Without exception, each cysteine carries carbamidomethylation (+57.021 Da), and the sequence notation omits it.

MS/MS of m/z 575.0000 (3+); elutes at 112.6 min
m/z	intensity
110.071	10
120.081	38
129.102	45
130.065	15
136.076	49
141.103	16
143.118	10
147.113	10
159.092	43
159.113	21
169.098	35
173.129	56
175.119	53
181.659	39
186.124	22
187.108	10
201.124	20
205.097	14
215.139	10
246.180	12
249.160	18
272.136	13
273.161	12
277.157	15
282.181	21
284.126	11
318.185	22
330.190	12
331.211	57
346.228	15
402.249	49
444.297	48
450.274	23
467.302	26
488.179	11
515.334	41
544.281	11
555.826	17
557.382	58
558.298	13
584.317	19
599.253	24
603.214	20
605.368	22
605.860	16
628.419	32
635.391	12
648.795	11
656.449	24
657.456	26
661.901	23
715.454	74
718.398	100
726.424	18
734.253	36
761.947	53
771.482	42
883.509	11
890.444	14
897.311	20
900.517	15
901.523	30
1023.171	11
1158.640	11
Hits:
1. TVAELVAIAEGIGRPAR | 90%
Modified residues: none; Error: -0.4 ppm; Explained intensity: 16%; Backbone bonds with an ion: 6 of 16; From protein: FO synthase (fbiC, P9WP77); Residues: 829-845
Fragment matches:
* 173.13 = a2
* 175.12 = y1
* 201.12 = b2
* 555.83 = y11++
* 605.37 = y12++
* 661.90 = y13++
* 726.42 = y7
* 761.95 = y15++
Likely co-fragmented peptide: GKPAIPAWEDVLLGVR/3 at m/z 574.33, with b2 186.12, y3 331.21, y4 444.30, b5 467.30, y5 557.38, b7 635.39, y6 656.45, y8 900.52

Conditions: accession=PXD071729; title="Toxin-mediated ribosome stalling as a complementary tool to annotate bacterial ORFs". The material is from Mycobacterium tuberculosis H37Rv. The peptides result from digestion with trypsin. Note that the instrument was Orbitrap Eclipse.